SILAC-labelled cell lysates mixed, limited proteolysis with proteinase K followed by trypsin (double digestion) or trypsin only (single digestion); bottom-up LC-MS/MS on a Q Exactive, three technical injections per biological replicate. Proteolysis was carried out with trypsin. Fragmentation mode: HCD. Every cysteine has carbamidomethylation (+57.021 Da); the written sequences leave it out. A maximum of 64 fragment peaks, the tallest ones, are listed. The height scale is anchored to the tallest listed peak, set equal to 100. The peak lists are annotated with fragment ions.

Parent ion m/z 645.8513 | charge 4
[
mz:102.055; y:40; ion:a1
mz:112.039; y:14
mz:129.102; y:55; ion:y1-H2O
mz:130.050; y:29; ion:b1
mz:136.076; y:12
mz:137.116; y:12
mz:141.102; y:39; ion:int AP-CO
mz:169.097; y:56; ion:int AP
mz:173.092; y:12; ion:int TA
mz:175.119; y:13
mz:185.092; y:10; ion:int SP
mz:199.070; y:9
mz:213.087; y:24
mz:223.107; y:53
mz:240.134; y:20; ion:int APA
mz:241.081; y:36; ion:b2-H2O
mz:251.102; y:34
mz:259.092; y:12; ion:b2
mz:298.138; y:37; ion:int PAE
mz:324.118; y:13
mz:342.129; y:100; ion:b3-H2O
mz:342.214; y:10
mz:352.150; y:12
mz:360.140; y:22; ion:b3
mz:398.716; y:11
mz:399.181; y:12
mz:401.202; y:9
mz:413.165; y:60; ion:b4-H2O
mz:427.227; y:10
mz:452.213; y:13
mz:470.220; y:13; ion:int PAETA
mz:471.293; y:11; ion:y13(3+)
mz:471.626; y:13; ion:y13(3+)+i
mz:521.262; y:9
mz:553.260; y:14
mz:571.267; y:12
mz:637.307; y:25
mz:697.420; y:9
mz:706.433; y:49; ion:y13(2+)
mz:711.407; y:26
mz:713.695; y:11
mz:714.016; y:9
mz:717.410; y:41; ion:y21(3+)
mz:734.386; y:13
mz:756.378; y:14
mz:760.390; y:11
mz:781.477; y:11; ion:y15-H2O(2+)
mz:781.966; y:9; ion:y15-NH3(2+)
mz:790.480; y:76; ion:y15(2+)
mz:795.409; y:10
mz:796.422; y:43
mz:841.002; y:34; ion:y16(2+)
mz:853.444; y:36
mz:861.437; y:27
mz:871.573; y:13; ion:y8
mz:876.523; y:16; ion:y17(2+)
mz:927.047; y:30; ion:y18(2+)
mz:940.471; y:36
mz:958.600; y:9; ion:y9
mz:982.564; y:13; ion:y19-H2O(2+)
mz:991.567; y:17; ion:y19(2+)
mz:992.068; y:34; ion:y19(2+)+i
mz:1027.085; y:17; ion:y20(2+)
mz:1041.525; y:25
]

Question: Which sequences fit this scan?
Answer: [Acetyl]-SETAPAETATPAPVEKSPAKKKATK (confident, 99%)

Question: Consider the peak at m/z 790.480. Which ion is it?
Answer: The identity of the m/z 790.480 peak is y15(2+): the last 15 residues (PAPVEKSPAKKKATK), charge 2+.